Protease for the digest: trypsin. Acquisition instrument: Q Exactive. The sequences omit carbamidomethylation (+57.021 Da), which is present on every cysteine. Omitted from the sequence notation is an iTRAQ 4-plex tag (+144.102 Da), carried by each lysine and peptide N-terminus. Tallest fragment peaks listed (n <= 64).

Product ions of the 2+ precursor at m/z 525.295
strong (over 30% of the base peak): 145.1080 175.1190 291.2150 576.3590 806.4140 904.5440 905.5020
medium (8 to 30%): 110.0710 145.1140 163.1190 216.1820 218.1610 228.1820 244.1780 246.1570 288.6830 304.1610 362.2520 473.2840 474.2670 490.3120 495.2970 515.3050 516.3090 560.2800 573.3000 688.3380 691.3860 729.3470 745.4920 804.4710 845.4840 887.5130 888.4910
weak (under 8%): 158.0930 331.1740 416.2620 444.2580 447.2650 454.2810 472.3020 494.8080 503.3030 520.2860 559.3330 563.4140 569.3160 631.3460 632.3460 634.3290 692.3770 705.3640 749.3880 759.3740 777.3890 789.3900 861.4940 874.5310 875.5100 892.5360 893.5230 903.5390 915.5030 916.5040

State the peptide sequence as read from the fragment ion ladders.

Neutral mass 1048.575 Da (precursor m/z 525.295, 2+).

y series, read from the C-terminus, beginning at water plus a proton (19.018):
y1 291.2150: +272.1972 = K(+144.10)
y2 362.2520: +71.0370 = A
y3 490.3120: +128.0600 = Q
y? 749.3880: +259.0760 = a gap, not read here
y? 806.4140: +57.0260 = G
Step from the last y ion to MH+: 243.17 = V with the terminal +144.10

b ladder from the N-terminus, baseline proton = 1.007:
b1 244.1780: +243.1707 = V with the terminal +144.10
b? 560.2800: +316.1020 = a gap, not read here
b? 688.3380: +128.0580 = Q
b? 759.3740: +71.0360 = A
MH+ - H2O - last b ion: 272.20 = K(+144.10)

Combined: VG<gap 259.0760>QAK. These steps give only the mass of each gap.

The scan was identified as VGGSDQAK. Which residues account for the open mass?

259.0760: GSD, 259.080 by calculation
The peptide's calculated mass is 1048.576 Da.

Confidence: 0.99
Fragment assignments:
- 291.2150: y1+
- 362.2520: y2+
- 490.3120: y3+
- 749.3880: y6+
- 806.4140: y7+
- 244.1780: b1+
- 560.2800: b5+
- 688.3380: b6+
- 759.3740: b7+
- 472.3020: y3-H2O+
- 473.2840: y3-NH3+
- 789.3900: y7-NH3+
- 216.1820: a1+
- 145.1080: intact tag